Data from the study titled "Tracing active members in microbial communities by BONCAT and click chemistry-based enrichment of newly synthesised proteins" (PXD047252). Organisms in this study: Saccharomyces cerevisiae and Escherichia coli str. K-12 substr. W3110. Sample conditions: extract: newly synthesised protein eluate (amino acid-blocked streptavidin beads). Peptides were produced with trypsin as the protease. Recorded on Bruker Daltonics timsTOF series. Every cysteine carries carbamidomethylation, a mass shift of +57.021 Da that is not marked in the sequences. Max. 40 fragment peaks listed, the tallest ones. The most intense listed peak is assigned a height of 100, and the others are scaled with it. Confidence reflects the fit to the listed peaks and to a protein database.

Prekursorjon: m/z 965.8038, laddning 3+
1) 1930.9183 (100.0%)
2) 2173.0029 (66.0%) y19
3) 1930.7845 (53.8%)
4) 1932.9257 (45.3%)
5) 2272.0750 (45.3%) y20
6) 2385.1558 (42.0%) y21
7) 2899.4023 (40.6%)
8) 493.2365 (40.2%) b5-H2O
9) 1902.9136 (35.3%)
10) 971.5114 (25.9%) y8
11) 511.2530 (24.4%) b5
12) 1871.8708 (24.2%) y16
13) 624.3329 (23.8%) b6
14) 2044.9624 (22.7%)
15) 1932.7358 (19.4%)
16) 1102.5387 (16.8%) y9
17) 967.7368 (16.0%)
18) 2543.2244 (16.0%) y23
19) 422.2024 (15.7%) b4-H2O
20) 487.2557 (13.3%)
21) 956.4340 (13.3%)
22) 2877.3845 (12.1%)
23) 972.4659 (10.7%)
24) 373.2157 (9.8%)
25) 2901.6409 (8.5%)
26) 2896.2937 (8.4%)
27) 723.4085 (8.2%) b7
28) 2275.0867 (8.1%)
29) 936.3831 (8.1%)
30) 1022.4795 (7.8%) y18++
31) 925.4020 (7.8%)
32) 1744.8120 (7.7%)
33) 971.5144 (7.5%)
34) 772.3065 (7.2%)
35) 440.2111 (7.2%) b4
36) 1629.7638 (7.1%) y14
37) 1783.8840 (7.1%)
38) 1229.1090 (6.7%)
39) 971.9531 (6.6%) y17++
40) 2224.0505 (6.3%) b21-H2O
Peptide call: (-17.03)-QLQSALVETAQNNQDAVMPGYTHLQR
Confidence in the match: 0.90
Mods: cyclisation to pyroglutamate on the N-terminus | Formula: C123H195N37O42S | Calculated monoisotopic mass: 2894.3981 Da | Error: -2.9 ppm | Cleavages seen: 11 of 25 | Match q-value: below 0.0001 | Source protein: Argininosuccinate lyase (argH, Q8X730) | Position in protein: 134-159 | Organism: Escherichia coli | Precursor neutral mass: 2894.390 Da | Residues whose order the peaks leave open: Q1-Q3, Q11-N12, N13-V17, P19-R26